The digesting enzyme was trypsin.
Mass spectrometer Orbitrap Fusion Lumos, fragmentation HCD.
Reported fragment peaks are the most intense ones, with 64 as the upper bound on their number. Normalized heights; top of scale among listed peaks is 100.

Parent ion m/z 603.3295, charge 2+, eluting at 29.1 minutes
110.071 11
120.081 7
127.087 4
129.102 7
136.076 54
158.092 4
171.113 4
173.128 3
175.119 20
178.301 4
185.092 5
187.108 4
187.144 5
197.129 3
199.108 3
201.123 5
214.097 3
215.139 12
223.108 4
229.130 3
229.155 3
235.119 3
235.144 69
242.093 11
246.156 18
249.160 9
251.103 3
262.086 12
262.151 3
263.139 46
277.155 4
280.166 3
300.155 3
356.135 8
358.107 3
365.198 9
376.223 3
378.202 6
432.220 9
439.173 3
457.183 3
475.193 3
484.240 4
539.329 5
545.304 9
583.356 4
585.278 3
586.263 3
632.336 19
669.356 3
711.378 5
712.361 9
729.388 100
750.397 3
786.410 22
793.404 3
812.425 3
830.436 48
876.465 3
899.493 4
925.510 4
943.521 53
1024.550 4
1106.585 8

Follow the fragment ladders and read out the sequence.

Converting the precursor at m/z 603.3295 (2+) to neutral mass gives 1204.644 Da.

y series, C-terminal end first, starting from the mass of water plus a proton (19.018):
y1 175.119: +156.101 = R
y2 246.156: +71.037 = A
y ion 432.220: +186.064 = a gap consistent with W, or A + D, or E + G
y ion 545.304: +113.084 = L/I
y ion 632.336: +87.032 = S
y ion 729.388: +97.052 = P
y ion 830.436: +101.048 = T
y ion 943.521: +113.085 = L/I
y ion 1106.585: +163.064 = Y
Subtracting the last y ion from MH+: 99.07 = V

b ions read from the N-terminal end; the starting point is a proton (1.007):
b2 263.139: +262.132 = a gap consistent with V + Y
b3 376.223: +113.084 = L/I

So far the sequence reads VYLTPSL[186.064 Da]AR, with masses in place of the unread parts. L is written for L/I.

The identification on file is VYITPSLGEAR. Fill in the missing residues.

- GE: calculated 186.064, observed 186.064
Total: 1204.645 Da calculated, 1204.644 Da from the precursor.

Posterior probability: 0.99
Identified fragments: y7 = 729.388; a2 = 235.144; immonium Y = 136.076; y9 = 943.521; y8 = 830.436; b2 = 263.139; y1 = 175.119; y6 = 632.336; y2 = 246.156; int IT = 215.139; y4 = 432.220; y5 = 545.304; y7^2 = 365.198; int YI-CO = 249.160; y7-NH3 = 712.361; y10 = 1106.585; int YIT = 378.202; y7-H2O = 711.378; int SL = 201.123; int PS = 185.092; int IT-CO = 187.144; int YI = 277.155; int LG = 171.113; y9-H2O = 925.510; y1-NH3 = 158.092; int PSLGE = 484.240; y8-H2O = 812.425; int SL-CO = 173.128; b3 = 376.223; y2-NH3 = 229.130; int TP = 199.108; int IT-H2O = 197.129; int LGE = 300.155